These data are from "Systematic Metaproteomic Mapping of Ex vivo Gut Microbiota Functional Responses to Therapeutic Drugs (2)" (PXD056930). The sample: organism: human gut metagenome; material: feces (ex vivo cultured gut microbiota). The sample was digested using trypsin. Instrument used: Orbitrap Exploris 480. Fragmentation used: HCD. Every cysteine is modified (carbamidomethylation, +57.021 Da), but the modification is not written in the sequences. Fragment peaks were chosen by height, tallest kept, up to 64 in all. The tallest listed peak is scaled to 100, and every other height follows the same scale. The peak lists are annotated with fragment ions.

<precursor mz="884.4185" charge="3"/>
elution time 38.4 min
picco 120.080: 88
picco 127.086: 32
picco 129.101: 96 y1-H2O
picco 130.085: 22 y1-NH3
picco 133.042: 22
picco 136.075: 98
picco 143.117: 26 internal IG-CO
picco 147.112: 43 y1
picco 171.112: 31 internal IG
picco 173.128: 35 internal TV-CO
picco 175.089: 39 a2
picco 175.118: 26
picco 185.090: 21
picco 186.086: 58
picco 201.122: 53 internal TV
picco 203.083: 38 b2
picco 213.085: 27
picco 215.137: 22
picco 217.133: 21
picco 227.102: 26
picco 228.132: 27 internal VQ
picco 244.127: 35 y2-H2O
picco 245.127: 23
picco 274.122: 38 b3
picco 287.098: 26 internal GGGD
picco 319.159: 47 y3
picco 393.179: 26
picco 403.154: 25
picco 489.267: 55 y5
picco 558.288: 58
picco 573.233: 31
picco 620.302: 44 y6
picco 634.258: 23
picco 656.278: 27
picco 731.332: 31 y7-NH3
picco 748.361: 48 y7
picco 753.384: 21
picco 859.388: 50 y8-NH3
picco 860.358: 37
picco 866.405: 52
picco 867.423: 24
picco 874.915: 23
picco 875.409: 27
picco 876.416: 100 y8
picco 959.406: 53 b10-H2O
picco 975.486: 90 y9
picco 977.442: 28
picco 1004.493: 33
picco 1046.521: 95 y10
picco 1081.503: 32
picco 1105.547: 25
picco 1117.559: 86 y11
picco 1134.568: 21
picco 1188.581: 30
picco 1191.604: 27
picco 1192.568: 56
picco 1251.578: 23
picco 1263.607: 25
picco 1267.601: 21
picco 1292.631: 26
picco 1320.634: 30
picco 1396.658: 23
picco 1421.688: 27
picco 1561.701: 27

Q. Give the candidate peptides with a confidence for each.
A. AMAESDATTVIGGGDSAAAVQQMGLGDK
Probability correct: 0.99
Next best: none found

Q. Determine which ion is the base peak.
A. m/z 876.416: y8, the last 8 residues (QQMGLGDK), charge 1+.

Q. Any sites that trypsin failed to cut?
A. Missed cleavages: none.

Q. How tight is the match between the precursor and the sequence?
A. By calculation the m/z is 884.4144, which means an error of +4.6 ppm.

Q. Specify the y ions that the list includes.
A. y1, y3, y5, y6, y7, y8, y9, y10 and y11.